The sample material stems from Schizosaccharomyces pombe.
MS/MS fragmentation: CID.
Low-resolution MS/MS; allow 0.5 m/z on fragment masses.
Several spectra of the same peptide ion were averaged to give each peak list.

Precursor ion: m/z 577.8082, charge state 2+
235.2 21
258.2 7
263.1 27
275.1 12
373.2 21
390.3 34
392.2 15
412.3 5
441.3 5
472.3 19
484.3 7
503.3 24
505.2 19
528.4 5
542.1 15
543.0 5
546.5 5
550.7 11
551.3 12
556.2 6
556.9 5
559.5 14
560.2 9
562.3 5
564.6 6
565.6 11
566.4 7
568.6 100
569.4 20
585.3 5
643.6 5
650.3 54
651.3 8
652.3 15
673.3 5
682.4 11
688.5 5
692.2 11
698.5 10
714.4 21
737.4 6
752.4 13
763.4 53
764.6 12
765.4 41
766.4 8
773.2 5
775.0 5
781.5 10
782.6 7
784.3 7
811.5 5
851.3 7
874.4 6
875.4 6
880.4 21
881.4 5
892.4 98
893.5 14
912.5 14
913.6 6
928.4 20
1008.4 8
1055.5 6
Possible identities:
#1 VYELFLDQK: 0.99
Mods: none; Elemental formula: C55H83N11O16; Bonds covered: 8 of 8; Protein's organism: Schizosaccharomyces pombe; Residues whose order the peaks leave open: none
Labelled peaks:
235.2 → a2+
258.2 → y2-NH3+
263.1 → b2+
275.1 → y2+
373.2 → y3-NH3+ or y6-H2O++
390.3 → y3+
392.2 → b3+
503.3 → y4+
505.2 → b4+
528.4 → y8++
568.6 → prec-H2O++
650.3 → y5+
651.3 → y5+ isotope
652.3 → b5+
737.4 → a6+
763.4 → y6+
764.6 → y6+ isotope
765.4 → b6+
766.4 → b6+ isotope
874.4 → y7-H2O+
880.4 → b7+
881.4 → b7+ isotope
892.4 → y7+
893.5 → y7+ isotope
1008.4 → b8+
1055.5 → y8+